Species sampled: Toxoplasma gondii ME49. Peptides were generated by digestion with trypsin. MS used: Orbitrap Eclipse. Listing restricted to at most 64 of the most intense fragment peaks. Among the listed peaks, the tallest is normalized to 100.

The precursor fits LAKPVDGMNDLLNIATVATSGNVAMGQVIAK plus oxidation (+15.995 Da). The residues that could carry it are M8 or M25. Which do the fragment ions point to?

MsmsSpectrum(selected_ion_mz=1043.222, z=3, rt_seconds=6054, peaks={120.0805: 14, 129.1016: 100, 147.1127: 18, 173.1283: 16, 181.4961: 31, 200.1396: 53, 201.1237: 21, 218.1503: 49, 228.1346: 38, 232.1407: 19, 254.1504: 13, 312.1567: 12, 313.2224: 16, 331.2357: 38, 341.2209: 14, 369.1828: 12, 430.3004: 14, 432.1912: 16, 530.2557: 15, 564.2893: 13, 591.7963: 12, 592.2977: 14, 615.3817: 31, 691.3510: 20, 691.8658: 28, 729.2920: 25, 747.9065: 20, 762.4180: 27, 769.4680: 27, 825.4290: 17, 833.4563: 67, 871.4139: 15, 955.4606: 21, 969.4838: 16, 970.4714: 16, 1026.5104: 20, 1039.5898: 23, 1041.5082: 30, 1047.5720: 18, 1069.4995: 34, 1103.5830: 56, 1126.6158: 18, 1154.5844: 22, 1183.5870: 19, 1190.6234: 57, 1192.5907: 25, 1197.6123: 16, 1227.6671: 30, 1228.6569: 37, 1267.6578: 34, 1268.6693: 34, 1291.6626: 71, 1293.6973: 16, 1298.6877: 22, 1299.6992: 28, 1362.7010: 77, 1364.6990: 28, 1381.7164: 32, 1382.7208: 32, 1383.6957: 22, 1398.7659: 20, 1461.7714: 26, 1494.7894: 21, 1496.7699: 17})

y8 at 833.4563, y13 at 1291.6626 and y14 at 1362.7010 can be explained by M25 but not by M8. Site assignment: M25 (LAKPVDGMNDLLNIATVATSGNVAM(ox)GQVIAK).

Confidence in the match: confident, 99%
Identified fragments: 147.11 = y1, 218.15 = y2, 331.24 = y3, 430.30 = y4, 615.38 = y6, 762.42 = y7, 833.46 = y8, 1103.58 = y11, 1190.62 = y12, 1291.66 = y13, 1362.70 = y14, 1461.77 = y15, 313.22 = b3, 1041.51 = b10, 1154.58 = b11, 1267.66 = b12, 1381.72 = b13, 691.35 = b13^2, 1494.79 = b14, 747.91 = b14^2, 129.10 = y1-18, 200.14 = y2-18, 201.12 = y2-17, 1039.59 = y11-64, 1126.62 = y12-64, 1227.67 = y13-64, 1364.70 = b13-17, 825.43 = b16-17^2, 228.13 = LN internal, 312.16 = PVD internal, 341.22 = LLN internal, 432.19 = NVAM(ox) internal, 1268.67 = b12 iso1, 1382.72 = b13 iso1